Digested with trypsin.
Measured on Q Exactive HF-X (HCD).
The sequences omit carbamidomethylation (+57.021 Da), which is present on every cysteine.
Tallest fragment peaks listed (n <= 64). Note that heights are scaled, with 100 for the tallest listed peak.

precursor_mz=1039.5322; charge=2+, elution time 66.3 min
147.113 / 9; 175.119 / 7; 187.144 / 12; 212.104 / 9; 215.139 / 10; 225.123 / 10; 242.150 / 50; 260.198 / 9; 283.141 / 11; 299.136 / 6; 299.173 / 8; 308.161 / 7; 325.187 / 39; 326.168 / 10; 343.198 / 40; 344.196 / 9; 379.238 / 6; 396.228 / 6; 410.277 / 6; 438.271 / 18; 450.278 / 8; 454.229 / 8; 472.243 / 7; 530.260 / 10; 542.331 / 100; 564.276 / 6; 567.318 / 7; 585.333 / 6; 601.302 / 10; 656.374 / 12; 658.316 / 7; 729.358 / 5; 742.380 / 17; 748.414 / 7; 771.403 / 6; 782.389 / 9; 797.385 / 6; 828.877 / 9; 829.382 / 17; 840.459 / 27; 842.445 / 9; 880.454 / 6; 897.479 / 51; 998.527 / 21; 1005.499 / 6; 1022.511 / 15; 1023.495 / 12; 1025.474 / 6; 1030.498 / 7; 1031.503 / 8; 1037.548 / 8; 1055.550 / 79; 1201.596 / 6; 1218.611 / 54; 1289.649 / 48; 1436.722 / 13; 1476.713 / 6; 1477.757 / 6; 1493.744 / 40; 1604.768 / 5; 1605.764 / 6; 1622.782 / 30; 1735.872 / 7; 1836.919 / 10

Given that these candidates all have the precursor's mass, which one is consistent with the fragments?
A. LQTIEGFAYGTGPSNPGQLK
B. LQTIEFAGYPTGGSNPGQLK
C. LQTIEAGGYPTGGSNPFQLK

A, i.e. LQTIEGFAYGTGPSNPGQLK. Match counts for b and y ions: 17 for A, 14 for B and 10 for C.

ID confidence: 99%
What each peak is: 542.33 (y5), 1055.55 (y11), 1218.61 (y12), 897.48 (y9), 242.15 (b2), 1289.65 (y13), 1493.74 (y15), 343.20 (b3), 325.19 (b3-H2O), 1622.78 (y16), 840.46 (y8), 998.53 (y10), 438.27 (b4-H2O), 1436.72 (y14), 656.37 (y6), 187.14 (internal TI-CO), 283.14 (internal PGQ), 215.14 (internal TI), 326.17 (b3-NH3), 1836.92 (y18), 225.12 (b2-NH3), 601.30 (y12-NH3²⁺), 212.10 (internal NP), 842.45 (b8-H2O), 260.20 (y2), 147.11 (y1), 1037.55 (y11-H2O), 299.17 (internal GQL), 472.24 (internal QTIE), 1735.87 (y17), 567.32 (b5-H2O), 299.14 (internal PSN), 1605.76 (y16-NH3), 771.40 (b7-H2O), 880.45 (y9-NH3), 1005.50 (b9-H2O), 396.23 (internal PGQL), 1476.71 (y15-NH3), 1201.60 (y12-NH3), 1604.77 (y16-H2O)